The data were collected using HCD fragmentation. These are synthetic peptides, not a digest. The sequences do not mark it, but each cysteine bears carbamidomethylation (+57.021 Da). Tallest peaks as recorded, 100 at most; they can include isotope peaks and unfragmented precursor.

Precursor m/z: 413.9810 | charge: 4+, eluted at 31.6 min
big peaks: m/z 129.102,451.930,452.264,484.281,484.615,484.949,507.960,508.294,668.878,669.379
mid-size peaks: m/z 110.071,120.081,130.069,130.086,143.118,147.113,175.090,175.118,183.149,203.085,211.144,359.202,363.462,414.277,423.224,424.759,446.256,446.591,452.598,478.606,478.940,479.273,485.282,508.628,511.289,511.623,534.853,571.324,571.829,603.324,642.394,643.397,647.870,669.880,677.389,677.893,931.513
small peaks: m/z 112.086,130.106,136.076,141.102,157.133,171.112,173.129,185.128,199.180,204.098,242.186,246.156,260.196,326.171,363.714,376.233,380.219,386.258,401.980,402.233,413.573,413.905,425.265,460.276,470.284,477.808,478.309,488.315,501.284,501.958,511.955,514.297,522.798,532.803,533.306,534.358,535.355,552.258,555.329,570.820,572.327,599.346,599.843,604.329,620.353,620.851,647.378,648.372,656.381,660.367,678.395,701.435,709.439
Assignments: y1 = 175.12, y3 = 359.20, y5 = 603.32, y6 2+ = 380.22, y8 2+ = 501.28, y11 2+ = 677.39, y11 3+ = 451.93, y12 3+ = 484.28, y12 4+ = 363.46, y13 3+ = 507.96, b2 = 203.09, y9-NH3 2+ = 570.82, y10-NH3 2+ = 620.35, y11-NH3 2+ = 668.88, a2 = 175.09, R-NH3 immonium = 112.09, F immonium = 120.08, y12 4+ iso1 = 363.71, y11 3+ iso1 = 452.26, y11 3+ iso2 = 452.60, y12 3+ iso1 = 484.62, y12 3+ iso2 = 484.95, y12 3+ iso3 = 485.28, y13 3+ iso1 = 508.29, y13 3+ iso2 = 508.63, y5 iso1 = 604.33, y10-NH3 2+ iso1 = 620.85, y11-NH3 2+ iso1 = 669.38, y11-NH3 2+ iso2 = 669.88, y11 2+ iso1 = 677.89, y11 2+ iso2 = 678.40
Candidates:
1. MAPPVRLERPFPSR	high
Modifications: none | Formula: C74H121N23O18S | Calculated mass: 1651.8981 Da | Error: -1.9 ppm | Bonds covered: 8 of 13